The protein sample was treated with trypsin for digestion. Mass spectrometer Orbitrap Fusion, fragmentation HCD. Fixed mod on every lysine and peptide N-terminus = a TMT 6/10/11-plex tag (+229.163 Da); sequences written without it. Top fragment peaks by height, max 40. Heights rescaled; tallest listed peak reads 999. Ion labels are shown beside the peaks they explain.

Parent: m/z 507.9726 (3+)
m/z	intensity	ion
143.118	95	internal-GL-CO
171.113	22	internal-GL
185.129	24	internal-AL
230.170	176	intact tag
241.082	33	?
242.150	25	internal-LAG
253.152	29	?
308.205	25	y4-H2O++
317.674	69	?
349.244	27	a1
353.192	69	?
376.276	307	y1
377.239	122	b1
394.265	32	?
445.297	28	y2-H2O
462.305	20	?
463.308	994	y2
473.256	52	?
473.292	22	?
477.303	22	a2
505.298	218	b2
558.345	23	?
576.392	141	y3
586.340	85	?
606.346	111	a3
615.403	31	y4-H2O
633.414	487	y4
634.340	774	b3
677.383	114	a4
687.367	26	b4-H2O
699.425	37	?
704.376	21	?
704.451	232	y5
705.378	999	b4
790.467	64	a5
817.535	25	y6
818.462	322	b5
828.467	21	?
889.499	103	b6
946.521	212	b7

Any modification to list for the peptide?
None to report.

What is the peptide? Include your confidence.
FQEALAGLSK [very high]

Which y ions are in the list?
y1, y2, y3, y4, y5 and y6.

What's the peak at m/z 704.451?
Peak m/z 704.451 -> y5: the last 5 residues (AGLSK), charge 1+.

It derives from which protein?
Short stop, isoform H (shot, A1Z9J3), residues 6557 to 6566.

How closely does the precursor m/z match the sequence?
Calculated m/z 507.9729 implies an error of -0.6 ppm.